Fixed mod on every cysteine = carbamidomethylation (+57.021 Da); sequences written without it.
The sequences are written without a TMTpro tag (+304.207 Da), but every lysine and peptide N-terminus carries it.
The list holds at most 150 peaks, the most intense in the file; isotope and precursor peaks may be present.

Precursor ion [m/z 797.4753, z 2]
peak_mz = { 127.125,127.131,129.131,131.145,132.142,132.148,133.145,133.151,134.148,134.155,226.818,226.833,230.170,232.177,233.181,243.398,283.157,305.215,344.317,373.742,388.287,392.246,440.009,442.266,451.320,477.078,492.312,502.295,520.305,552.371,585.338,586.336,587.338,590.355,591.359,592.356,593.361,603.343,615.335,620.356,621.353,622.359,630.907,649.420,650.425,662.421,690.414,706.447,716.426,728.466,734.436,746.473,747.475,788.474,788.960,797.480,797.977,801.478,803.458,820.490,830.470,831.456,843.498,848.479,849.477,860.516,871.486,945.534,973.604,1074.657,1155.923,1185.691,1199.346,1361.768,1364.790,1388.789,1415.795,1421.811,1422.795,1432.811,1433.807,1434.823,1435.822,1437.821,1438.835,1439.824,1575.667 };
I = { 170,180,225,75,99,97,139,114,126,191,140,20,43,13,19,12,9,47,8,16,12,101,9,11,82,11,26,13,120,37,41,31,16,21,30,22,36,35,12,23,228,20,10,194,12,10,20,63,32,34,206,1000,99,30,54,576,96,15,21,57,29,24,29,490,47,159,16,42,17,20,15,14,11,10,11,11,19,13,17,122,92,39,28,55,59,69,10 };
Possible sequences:
1) SQTINPPTK, probability 99%
Formula: C58[13C]14H122N14[15N]4O21
Calculated monoisotopic mass: 1592.9383 Da
From protein: peptidylprolyl isomerase (ppiD, Q6MRQ5)
Organism: Bdellovibrio bacteriovorus
Order not fixed by the main ion series: none
Peak labels: 127.125 [reporter ion] | 127.131 [reporter ion] | 129.131 [reporter ion] | 131.145 [reporter ion] | 132.142 [reporter ion] | 132.148 [reporter ion] | 133.145 [reporter ion] | 133.151 [reporter ion] | 134.148 [reporter ion] | 134.155 [reporter ion] | 305.215 [intact tag] | 373.742 [y4 2+] | 392.246 [b1] | 451.320 [y1] | 492.312 [a2] | 502.295 [b2-H2O] | 520.305 [b2] | 552.371 [y2] | 593.361 [a3] | 603.343 [b3-H2O] | 621.353 [b3] | 622.359 [b3 iso1] | 649.420 [y3] | 650.425 [y3 iso1] | 716.426 [b4-H2O] | 728.466 [y4-H2O] | 734.436 [b4] | 746.473 [y4] | 747.475 [y4 iso1] | 788.474 [precursor-H2O 2+] | 788.960 [precursor-NH3 2+] | 797.480 [precursor 2+] | 797.977 [precursor 2+ iso1] | 820.490 [a5] | 830.470 [b5-H2O] | 831.456 [b5-NH3] | 843.498 [y5-NH3] | 848.479 [b5] | 849.477 [b5 iso1] | 860.516 [y5] | 945.534 [b6] | 973.604 [y6] | 1074.657 [y7] | 1185.691 [y8-NH3]

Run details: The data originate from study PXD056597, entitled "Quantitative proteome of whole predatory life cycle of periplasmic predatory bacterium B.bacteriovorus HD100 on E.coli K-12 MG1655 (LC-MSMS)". organism=Bdellovibrio bacteriovorus HD100. Sample details: strain: HD100 and K-12 MG1655; material: cell pellet; genotype: wild type; medium: Ca/HEPES buffer. The proteins underwent trypsin digestion. The peptides were measured on Orbitrap Fusion Lumos.